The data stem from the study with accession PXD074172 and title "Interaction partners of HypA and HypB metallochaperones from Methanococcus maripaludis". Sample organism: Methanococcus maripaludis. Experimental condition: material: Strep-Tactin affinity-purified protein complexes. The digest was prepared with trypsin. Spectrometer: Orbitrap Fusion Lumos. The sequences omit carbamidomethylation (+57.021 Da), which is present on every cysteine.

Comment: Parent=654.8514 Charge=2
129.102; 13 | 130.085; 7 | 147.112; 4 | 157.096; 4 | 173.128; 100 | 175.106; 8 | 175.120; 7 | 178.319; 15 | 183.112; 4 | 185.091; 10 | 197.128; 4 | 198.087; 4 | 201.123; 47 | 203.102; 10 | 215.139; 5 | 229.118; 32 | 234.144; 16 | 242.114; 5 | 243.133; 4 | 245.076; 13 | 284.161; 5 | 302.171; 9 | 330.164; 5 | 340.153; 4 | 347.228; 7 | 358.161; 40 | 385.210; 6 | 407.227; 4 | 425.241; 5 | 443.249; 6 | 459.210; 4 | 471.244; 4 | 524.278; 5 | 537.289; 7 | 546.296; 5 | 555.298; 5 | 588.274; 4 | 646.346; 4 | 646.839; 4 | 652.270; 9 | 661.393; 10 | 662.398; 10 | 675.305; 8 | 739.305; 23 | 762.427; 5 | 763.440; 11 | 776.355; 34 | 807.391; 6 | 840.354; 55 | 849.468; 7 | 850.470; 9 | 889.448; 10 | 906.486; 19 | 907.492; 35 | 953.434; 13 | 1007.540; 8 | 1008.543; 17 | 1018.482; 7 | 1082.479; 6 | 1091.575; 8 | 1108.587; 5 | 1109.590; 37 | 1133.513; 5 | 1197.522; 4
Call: TVTTGSTGGTVISK
Confidence: 99%
Other possibilities: none in contention
Molecular formula: C54H97N15O22; Monoisotopic mass: 1307.6933 Da; Observed mass: 1307.688 Da
Matched peaks: 129.102: y1-18, 130.085: y1-17, 147.112: y1, 173.128: a2, 183.112: b2-18, 201.123: b2, 234.144: y2, 284.161: b3-18, 302.171: b3, 347.228: y3, 385.210: b4-18, 425.241: y9(2+), 646.346: parent-17(2+), 661.393: y7, 762.427: y8, 849.468: y9, 889.448: y10-17, 906.486: y10, 1007.540: y11, 1108.587: y12
Looks chimeric with: IDEITSSEM[Oxidation]NR/2 at m/z 655.80, with 175.120: y1, 229.118: b2, 358.161: b3, 471.244: b4, 652.270: y5, 739.305: y6, 840.354: y7, 953.434: y8, 1082.479: y9